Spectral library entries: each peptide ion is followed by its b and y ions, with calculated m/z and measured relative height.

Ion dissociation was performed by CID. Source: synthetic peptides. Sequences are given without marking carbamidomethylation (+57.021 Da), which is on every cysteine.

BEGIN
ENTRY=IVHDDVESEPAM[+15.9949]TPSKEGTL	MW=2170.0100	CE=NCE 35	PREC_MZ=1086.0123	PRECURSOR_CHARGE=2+
n	mass/charge	height [%]	assignment
1	350.219	5	b3
2	465.246	5	b4
3	525.760	1	y10++
4	547.309	3	y5
5	580.273	11	b5
6	596.778	1	b11++
7	634.341	1	y6
8	679.341	22	b6
9	731.393	29	y7
10	808.384	30	b7
11	812.862	3	b15++
12	832.441	22	y8
13	853.893	2	y16++
14	876.909	12	b16++
15	895.416	16	b8
16	911.407	2	y17++
17	941.430	22	b17++
18	969.941	11	b18++
19	979.936	100	y18++
20	1020.465	32	b19++
21	1024.458	74	b9
22	1029.470	20	y19++
23	1050.514	8	y10
24	1147.566	96	y11
25	1192.548	12	b11
26	1276.609	12	y12
27	1339.583	24	b12
28	1363.641	27	y13
29	1440.631	19	b13
30	1492.684	12	y14
31	1591.752	14	y15
32	1624.716	2	b15
33	1706.779	10	y16
34	1821.806	6	y17
END

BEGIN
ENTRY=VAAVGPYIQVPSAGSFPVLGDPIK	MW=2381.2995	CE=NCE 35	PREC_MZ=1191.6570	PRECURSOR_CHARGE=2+
n	mass/charge	height [%]	assignment
1	529.298	2	y5
2	642.382	2	y6
3	658.356	8	b7
4	741.451	1	y7
5	771.440	7	b8
6	838.503	10	y8
7	899.499	13	b9
8	985.572	4	y9
9	993.041	6	y19++
10	998.567	34	b10
11	1021.552	17	y20++
12	1071.086	5	y21++
13	1072.604	3	y10
14	1095.620	2	b11
15	1106.604	7	y22++
16	1129.625	14	y11
17	1142.123	2	y23++
18	1182.652	1	b12
19	1200.662	2	y12
20	1253.689	5	b13
21	1287.694	3	y13
22	1310.710	3	b14
23	1384.747	100	y14
24	1397.742	3	b15
25	1483.816	18	y15
26	1544.811	5	b16
27	1611.874	15	y16
28	1724.958	4	y17
29	1740.932	1	b18
30	1854.016	2	b19
31	1985.074	2	y19
END

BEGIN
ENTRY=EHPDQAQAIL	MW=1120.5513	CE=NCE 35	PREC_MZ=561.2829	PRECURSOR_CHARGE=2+
n	mass/charge	height [%]	assignment
1	245.186	4	y2
2	316.223	1	y3
3	403.675	1	b7++
4	439.194	29	b8++
5	444.282	1	y4
6	495.736	100	b9++
7	496.762	2	y9++
8	678.284	1	b6
9	806.343	4	b7
10	877.380	20	b8
11	990.464	3	b9
END